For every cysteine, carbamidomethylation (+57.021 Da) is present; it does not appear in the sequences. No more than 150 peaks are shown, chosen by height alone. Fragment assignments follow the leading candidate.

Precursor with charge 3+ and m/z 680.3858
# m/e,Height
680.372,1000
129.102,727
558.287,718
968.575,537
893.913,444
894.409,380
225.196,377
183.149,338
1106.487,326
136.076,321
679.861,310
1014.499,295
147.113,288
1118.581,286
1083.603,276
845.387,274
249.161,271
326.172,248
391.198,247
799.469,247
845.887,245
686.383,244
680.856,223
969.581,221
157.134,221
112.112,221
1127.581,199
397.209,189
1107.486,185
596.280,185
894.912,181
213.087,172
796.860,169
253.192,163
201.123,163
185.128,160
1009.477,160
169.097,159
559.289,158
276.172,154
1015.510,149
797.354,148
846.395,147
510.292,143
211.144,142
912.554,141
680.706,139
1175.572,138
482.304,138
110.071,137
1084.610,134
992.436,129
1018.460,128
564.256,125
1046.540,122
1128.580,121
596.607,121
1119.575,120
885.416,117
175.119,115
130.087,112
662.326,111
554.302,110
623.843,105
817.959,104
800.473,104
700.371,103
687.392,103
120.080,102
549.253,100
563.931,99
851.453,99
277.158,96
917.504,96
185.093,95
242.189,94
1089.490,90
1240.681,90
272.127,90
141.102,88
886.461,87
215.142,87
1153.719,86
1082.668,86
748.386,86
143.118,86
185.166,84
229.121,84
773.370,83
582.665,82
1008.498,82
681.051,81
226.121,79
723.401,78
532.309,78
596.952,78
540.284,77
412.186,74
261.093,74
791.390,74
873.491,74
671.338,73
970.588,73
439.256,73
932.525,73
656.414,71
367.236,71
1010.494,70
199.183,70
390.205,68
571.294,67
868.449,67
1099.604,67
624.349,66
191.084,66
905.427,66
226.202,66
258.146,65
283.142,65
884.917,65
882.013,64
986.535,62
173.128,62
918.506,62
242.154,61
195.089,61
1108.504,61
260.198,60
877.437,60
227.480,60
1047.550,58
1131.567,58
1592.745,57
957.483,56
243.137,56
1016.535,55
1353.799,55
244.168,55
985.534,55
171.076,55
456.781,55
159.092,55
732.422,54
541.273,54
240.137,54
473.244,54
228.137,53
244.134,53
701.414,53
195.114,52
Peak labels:
147.113  y1
390.205  y3
558.287  y5
686.383  y6
799.469  y7
912.554  y8
456.781  y8^2
1082.668  y10
1153.719  y11
1353.799  y13
817.959  y16^2
277.158  b2
773.370  b7
957.483  b9
1014.499  b10
1127.581  b11
1240.681  b12
129.102  y1-H2O
130.087  y1-NH3
258.146  y2-H2O
540.284  y5-H2O
541.273  y5-NH3
868.449  b8-H2O
732.422  b14-H2O^2
873.491  b17-H2O^2
249.161  a2
283.142  int PAN
412.186  int PANE
110.071  H immonium
136.076  Y immonium
559.289  y5 iso1
687.392  y6 iso1
800.473  y7 iso1
1015.510  b10 iso1
1128.580  b11 iso1
Possible peptides:
1. YLQGHSSIAGLLLKPANEK, probability 90%
Mods: none; Bonds covered: 13 of 18; Protein match: Plectin (PLEC, A0A3Q1MRS3); Position in protein: 2856-2874; Protein's organism: Bos taurus

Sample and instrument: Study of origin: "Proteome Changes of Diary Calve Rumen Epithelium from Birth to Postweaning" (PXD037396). Sampled organism(s): Bos taurus. Recorded for this sample: strain: Holstein; material: rumen epithelium. The proteins were cleaved with trypsin. Setup: Q Exactive HF, HCD.